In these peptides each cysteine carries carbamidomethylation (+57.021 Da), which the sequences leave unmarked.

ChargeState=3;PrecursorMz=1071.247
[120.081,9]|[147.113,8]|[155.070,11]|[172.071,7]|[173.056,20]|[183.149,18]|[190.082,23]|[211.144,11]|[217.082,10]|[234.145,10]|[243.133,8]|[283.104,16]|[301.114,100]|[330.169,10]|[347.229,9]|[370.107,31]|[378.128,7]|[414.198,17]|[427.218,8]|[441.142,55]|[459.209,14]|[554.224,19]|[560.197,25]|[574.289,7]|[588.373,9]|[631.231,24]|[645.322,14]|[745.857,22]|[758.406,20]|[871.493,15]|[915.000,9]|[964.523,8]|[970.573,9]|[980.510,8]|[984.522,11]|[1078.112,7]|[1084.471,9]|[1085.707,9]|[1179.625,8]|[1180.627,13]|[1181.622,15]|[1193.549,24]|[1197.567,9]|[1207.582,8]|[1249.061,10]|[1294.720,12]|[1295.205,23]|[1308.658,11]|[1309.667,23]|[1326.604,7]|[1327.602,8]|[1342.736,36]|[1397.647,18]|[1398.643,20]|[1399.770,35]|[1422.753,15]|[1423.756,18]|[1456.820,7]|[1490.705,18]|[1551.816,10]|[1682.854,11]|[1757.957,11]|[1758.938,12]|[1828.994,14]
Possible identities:
- DGQLPISEFALLVAGETKPCPSLSIGAIISK (prob. 90%)
Formula: C144H239N35O45S
Bond coverage: 12 of 30
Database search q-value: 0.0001
Protein: Envoplakin (EVPL, E1B9N6)
Residues: 1752-1782
Protein's organism: Bos taurus
Neutral mass: 3210.719 Da
Residues whose order the peaks leave open: D1-G2, P5-I6, S7-L12, G15-K18, P19-I25, G26-I28
Fragment ions:
[120.081,9] imm F|[147.113,8] y1|[155.070,11] ?|[172.071,7] ?|[173.056,20] b2|[183.149,18] ?|[190.082,23] ?|[211.144,11] ?|[217.082,10] ?|[234.145,10] y2|[243.133,8] ?|[283.104,16] b3-18|[301.114,100] b3|[330.169,10] int. ISE|[347.229,9] y3|[370.107,31] ?|[378.128,7] ?|[414.198,17] b4|[427.218,8] int. PISE|[441.142,55] ?|[459.209,14] ?|[554.224,19] ?|[560.197,25] ?|[574.289,7] int. PISEF|[588.373,9] y6|[631.231,24] ?|[645.322,14] int. PISEFA|[745.857,22] ?|[758.406,20] ?|[871.493,15] ?|[915.000,9] y18^2|[964.523,8] y19^2|[970.573,9] ?|[980.510,8] ?|[984.522,11] ?|[1078.112,7] ?|[1084.471,9] ?|[1085.707,9] ?|[1179.625,8] ?|[1180.627,13] ?|[1181.622,15] ?|[1193.549,24] ?|[1197.567,9] ?|[1207.582,8] ?|[1249.061,10] ?|[1294.720,12] y25^2|[1295.205,23] ?|[1308.658,11] ?|[1309.667,23] ?|[1326.604,7] ?|[1327.602,8] ?|[1342.736,36] y13|[1397.647,18] ?|[1398.643,20] ?|[1399.770,35] y27^2|[1422.753,15] ?|[1423.756,18] ?|[1456.820,7] ?|[1490.705,18] ?|[1551.816,10] ?|[1682.854,11] ?|[1757.957,11] y17|[1758.938,12] ?|[1828.994,14] y18

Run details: The analysed material came from Bos taurus. Recorded for this sample: strain: Holstein; material: rumen epithelium. Digest: trypsin. Fragmentation: HCD; instrument: Q Exactive HF.